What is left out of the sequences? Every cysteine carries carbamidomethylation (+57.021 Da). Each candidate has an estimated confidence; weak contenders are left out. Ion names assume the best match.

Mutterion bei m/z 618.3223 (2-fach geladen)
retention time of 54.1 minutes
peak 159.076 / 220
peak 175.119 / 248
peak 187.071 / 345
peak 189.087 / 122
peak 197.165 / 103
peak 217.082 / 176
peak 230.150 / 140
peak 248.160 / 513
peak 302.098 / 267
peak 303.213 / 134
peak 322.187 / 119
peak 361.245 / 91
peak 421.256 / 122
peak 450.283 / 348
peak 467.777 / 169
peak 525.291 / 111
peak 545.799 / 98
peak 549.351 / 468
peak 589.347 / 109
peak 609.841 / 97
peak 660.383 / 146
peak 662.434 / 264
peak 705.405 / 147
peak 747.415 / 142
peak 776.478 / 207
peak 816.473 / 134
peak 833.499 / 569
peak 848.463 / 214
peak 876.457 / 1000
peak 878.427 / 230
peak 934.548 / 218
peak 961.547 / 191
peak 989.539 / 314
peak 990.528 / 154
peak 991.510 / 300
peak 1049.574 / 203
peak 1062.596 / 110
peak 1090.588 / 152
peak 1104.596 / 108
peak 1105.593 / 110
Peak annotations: y7 (833.499); y4 (549.351); y3 (450.283); b2 (187.071); b3 (302.098); y5 (662.434); a2 (159.076); y8 (934.548); y6 (776.478); y9 (1049.574); internal DT (217.082); y8++ (467.777); y2 (303.213); y7-NH3 (816.473); internal DT-CO (189.087); y9++ (525.291)
Top hit: ADDTGNLVFRK (99%)
Modifications: none
Formula: C53H86N16O18
Monoisotopic mass: 1234.6306 Da
Bonds covered: 8 of 10
Looks chimeric with: RIGYVASEITK (2+, m/z 618.85): y2 (248.160); y3 (361.245); b5 (589.347); b6 (660.383); b7 (747.415); b8 (876.457); b9 (989.539); b10 (1090.588)

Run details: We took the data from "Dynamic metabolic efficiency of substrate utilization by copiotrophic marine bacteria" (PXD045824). Species in the dataset: Alteromonas macleodii and Ruegeria pomeroyi DSS-3. Recorded for this sample: strain: DSS-3; material: cells; medium: glucose + acetate. Proteins were proteolysed with trypsin. Spectrometer: Orbitrap Fusion.